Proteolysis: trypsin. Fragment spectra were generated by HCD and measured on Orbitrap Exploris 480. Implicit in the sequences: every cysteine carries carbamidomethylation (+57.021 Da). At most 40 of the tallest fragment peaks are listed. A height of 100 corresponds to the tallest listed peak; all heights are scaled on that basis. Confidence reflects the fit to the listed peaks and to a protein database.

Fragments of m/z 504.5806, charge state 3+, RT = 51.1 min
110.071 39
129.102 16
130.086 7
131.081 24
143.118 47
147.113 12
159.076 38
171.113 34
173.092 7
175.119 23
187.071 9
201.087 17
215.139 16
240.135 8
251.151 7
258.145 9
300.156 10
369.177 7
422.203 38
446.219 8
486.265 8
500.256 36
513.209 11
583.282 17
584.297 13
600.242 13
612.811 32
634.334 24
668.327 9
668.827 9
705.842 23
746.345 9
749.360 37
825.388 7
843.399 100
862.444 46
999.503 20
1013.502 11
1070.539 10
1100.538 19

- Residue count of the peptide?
  It has 14 residues.

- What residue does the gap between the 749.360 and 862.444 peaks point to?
  A gap of 113.084 fits leucine or isoleucine (L/I), residue mass 113.084.

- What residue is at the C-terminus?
  Arginine, i.e. R.

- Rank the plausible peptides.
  {"TGEGPAHLDMNITR": 0.99}

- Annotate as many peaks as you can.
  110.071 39 imm H
129.102 16 unknown
130.086 7 unknown
131.081 24 a2+
143.118 47 unknown
147.113 12 unknown
159.076 38 b2+
171.113 34 unknown
173.092 7 unknown
175.119 23 y1+
187.071 9 internal GE
201.087 17 unknown
215.139 16 internal IT
240.135 8 unknown
251.151 7 internal HL
258.145 9 unknown
300.156 10 unknown
369.177 7 unknown
422.203 38 unknown
446.219 8 unknown
486.265 8 y4-NH3+
500.256 36 y8++
513.209 11 unknown
583.282 17 unknown
584.297 13 y10++
600.242 13 unknown
612.811 32 y11++
634.334 24 y5+
668.327 9 y12-H2O++
668.827 9 y12-H2O++ isotope
705.842 23 y13++
746.345 9 unknown
749.360 37 y6+
825.388 7 unknown
843.399 100 unknown
862.444 46 y7+
999.503 20 y8+
1013.502 11 unknown
1070.539 10 y9+
1100.538 19 unknown